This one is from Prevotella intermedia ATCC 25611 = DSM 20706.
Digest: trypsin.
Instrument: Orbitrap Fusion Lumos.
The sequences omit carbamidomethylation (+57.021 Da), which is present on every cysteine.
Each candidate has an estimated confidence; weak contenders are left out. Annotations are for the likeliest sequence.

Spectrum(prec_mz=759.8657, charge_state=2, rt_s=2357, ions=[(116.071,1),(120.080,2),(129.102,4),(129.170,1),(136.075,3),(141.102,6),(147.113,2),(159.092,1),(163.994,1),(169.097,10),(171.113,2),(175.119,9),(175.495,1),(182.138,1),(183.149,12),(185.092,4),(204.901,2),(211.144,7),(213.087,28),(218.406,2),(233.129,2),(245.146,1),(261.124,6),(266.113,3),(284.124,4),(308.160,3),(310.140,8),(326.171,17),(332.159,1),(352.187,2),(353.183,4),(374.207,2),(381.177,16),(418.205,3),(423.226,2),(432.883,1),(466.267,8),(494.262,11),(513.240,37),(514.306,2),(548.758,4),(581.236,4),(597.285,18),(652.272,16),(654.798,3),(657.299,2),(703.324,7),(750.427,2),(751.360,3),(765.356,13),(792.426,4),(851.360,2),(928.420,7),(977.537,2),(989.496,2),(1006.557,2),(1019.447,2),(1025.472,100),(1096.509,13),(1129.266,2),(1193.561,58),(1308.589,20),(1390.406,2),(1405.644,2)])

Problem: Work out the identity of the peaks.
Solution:
y1 +R: 175.119
y4 +GAD: 418.205
y5 +M[+31.9898]: 581.236
y6 +A: 652.272
y7 +I: 765.356
y8 +Y: 928.420
y9 +P: 1025.472
y9 2+: 513.240
y10 +A: 1096.509
y10 2+: 548.758
y11 +P: 1193.561
y11 2+: 597.285
y12 +D: 1308.589
y12 2+: 654.798
y13 +P: 1405.644
y13 2+: 703.324
b2 +LP: 211.144
b3 +D: 326.171
b4 +P: 423.226
b5 +A: 494.262
b3-H2O: 308.160
a2: 183.149
a5: 466.267
prec-NH3 2+: 751.360
int(PA-CO): 141.102
int(PA): 169.097
int(PD-CO): 185.092
int(PD): 213.087
int(PY-CO): 233.129
int(PY): 261.124
int(DPA): 284.124
int(PDP): 310.140
int(APY): 332.159
int(PYI): 374.207
int(PDPA): 381.177
Y immonium: 136.075

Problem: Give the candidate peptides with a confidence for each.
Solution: {"LPDPAPYIAM[+31.9898]GADR": "90%"}